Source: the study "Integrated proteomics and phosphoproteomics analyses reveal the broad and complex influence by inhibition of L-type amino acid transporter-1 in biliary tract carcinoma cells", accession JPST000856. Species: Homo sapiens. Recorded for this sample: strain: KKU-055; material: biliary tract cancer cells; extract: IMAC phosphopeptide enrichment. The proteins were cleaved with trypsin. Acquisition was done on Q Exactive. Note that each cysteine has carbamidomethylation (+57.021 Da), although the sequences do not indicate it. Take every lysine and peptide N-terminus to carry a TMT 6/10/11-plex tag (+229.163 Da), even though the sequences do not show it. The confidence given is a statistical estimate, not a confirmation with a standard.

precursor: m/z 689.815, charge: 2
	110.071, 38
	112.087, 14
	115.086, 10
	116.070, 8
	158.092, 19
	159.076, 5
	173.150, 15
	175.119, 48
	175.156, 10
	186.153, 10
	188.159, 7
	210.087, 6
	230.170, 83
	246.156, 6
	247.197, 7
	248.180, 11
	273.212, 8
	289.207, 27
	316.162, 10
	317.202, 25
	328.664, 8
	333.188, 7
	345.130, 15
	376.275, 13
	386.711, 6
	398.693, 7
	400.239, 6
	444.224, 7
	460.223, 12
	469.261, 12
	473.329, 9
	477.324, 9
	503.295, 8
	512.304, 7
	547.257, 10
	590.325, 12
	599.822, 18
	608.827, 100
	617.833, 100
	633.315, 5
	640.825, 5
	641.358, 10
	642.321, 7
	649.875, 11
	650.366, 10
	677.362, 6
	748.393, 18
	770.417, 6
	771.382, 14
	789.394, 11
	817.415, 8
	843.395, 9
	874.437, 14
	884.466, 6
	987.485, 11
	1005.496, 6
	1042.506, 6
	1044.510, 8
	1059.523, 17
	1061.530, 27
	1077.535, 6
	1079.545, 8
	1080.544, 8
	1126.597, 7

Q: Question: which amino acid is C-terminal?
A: Arginine, symbol R.

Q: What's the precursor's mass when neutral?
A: 1377.615 Da, where the mass equals 2 times (m/z − 1.00728).

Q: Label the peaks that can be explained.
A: y(1) (175.119) | y(2) (246.156) | y(3) (333.188) | y(5) (503.295) | y(6) (590.325) | y(7) (677.362) | y(8) (748.393) | b(1) (317.202) | y(1)-NH3 (158.092) | y(3)-NH3 (316.162) | y(9)-H3PO4 (817.415) | b(2)-CH4SO (400.239) | a(1) (289.207) | p-H3PO4++ (640.825) | imm R-NH3 (112.087) | intact tag (230.170)

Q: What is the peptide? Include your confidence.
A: SM(ox)S(ph)ASSGLSAR
Est. probability: 98%